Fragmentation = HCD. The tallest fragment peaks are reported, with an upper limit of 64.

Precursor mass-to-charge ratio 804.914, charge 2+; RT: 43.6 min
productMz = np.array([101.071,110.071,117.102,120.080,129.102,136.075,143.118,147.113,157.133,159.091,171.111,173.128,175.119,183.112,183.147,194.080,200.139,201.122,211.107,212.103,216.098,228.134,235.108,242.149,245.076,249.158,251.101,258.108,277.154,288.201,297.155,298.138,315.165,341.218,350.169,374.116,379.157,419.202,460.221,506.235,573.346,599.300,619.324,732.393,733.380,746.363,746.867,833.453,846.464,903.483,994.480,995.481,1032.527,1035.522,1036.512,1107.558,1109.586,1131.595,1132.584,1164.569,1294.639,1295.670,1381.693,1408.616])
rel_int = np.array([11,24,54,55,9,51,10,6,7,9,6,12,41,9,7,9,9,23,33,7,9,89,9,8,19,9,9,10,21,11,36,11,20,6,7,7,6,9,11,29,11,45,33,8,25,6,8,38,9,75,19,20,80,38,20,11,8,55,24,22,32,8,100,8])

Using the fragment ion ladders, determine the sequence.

The precursor has m/z 804.914 and charge 2+, which gives a neutral mass of 1607.813 Da.

The y ions, taken from the C-terminus, build up from water plus a proton (19.018):
y1 175.119: +156.101 = R
y2 288.201: +113.082 = L/I
y4 573.346: +285.145 = a gap that may be E + R, or V + W (this step gives no order)
y5 733.380: +160.034 = C(+57.02)
y6 846.464: +113.084 = L/I
y7 903.483: +57.019 = G
y8 1032.527: +129.044 = E
y9 1131.595: +99.068 = V
y11 1381.693: +250.098 = a gap that may be S + Y (this step gives no order)
From: last y ion; to: whole peptide (MH+); difference: 227.13 = a gap that may be A + R, or L/I + N, or Q + V (this step gives no order)

The b series goes from the N-terminus, and its starting value is a proton (1.007):
b2 228.134: +227.127 = a gap that may be A + R, or L/I + N, or Q + V (this step gives no order)
b3 315.165: +87.031 = S

Between the cleavages of b 315.165 and y 1131.595, by the precursor mass: 163.07 = Y

From these steps alone: {227.127}SYVEGLC[Carbamidomethyl]{285.145}LR. I and L are not distinguished.

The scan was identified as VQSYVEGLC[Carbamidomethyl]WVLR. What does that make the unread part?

- VQ: calculated 227.127, observed 227.127
- WV: calculated 285.148, observed 285.145
Whole peptide: calculated 1607.813 Da, measured 1607.813.

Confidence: 99%
Peak identities: 101.07 (Imm-Q); 136.08 (Imm-Y); 143.12 (internal GL-CO); 159.09 (Imm-W); 171.11 (internal GL); 175.12 (y1); 200.14 (a2); 211.11 (b2-NH3); 216.10 (internal QS); 228.13 (b2); 251.10 (internal SY); 288.20 (y2); 297.16 (b3-H2O); 298.14 (b3-NH3); 315.17 (b3); 350.17 (internal SYV); 460.22 (b4-H2O); 573.35 (y4); 733.38 (y5); 746.87 (y12-NH3^2); 846.46 (y6); 903.48 (y7); 1032.53 (y8); 1131.60 (y9); 1381.69 (y11)